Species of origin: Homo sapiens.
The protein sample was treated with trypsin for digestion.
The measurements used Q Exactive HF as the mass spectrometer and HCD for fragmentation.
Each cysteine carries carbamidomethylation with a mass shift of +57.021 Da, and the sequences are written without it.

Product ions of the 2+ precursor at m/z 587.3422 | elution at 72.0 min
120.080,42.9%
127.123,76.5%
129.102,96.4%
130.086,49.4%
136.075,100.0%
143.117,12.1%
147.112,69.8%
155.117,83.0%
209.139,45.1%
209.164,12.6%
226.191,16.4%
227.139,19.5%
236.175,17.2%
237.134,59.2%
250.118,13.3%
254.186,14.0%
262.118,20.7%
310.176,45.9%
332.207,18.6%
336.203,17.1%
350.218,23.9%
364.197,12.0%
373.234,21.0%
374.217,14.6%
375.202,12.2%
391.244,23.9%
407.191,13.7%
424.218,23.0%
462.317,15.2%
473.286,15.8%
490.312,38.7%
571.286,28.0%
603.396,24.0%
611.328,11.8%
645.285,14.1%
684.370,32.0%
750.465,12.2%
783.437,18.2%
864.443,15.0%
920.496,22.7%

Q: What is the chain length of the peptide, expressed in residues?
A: 9 residues long.

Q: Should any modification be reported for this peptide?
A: Modified: yes (an acetaldehyde adduct on the N-terminus).

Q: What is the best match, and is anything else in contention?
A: [+26.0157]-KVHVIFNYK (90%)

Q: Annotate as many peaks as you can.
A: imm. F (120.08) | a1 (127.12) | y1-H2O (129.10) | y1-NH3 (130.09) | imm. Y (136.08) | y1 (147.11) | b1 (155.12) | internal VH-CO (209.14) | a2 (226.19) | b2-H2O (236.18) | internal VH (237.13) | b2 (254.19) | internal FN (262.12) | y2 (310.18) | internal VHV (336.20) | internal HVI (350.22) | b3-H2O (373.23) | b3-NH3 (374.22) | internal IFN (375.20) | b3 (391.24) | y3-NH3 (407.19) | y3 (424.22) | a4 (462.32) | b4-NH3 (473.29) | b4 (490.31) | y4 (571.29) | b5 (603.40) | y5 (684.37) | b6 (750.47) | y6 (783.44) | y7 (920.50)

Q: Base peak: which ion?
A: m/z 136.075, ion imm. Y, the immonium ion of tyrosine.